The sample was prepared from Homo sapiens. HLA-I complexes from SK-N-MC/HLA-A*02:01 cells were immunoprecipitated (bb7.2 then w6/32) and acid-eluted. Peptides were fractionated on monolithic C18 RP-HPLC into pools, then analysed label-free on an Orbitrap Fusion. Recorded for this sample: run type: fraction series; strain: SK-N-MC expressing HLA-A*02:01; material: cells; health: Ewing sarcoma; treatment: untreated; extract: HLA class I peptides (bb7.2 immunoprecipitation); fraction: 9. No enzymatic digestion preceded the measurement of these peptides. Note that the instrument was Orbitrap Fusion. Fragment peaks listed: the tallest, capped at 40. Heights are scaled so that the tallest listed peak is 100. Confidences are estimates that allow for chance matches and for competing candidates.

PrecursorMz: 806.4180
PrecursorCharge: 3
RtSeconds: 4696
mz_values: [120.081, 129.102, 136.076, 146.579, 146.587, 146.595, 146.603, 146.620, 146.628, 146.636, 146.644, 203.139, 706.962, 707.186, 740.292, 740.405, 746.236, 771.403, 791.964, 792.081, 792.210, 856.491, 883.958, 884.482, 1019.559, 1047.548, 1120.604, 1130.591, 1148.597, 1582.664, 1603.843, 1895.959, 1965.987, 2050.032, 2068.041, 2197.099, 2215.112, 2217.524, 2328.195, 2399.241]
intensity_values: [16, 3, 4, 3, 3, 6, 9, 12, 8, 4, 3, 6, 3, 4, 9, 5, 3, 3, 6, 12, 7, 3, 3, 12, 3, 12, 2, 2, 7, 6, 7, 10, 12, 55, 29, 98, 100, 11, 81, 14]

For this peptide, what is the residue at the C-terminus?
A, alanine.

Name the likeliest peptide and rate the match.
AVLDRESLYTKNNVYEATFLA
Confidence in the match: 0.99

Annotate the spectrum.
120.081,imm(F)
136.076,imm(Y)
203.139,y2
771.403,b7
856.491,a8
883.958,b15(2+)
884.482,b8
1019.559,a9
1047.548,b9
1120.604,a10
1130.591,b10-18
1148.597,b10
1603.843,b14
1895.959,b16
2050.032,b18-18
2068.041,b18
2197.099,b19-18
2215.112,b19
2328.195,b20

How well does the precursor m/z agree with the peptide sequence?
Using the theoretical m/z of 806.4164, one obtains an error of +2.0 ppm.

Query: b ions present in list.
b7, b8, b9, b10, b14, b15, b16, b18, b19 and b20.

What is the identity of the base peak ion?
The peak at m/z 2215.112 is the ion b19, which here means the first 19 residues (AVLDRESLYTKNNVYEATF), charge 1+.

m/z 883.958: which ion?
m/z 883.958 is identified as b15(2+), representing the first 15 residues (AVLDRESLYTKNNVY), charge 2+.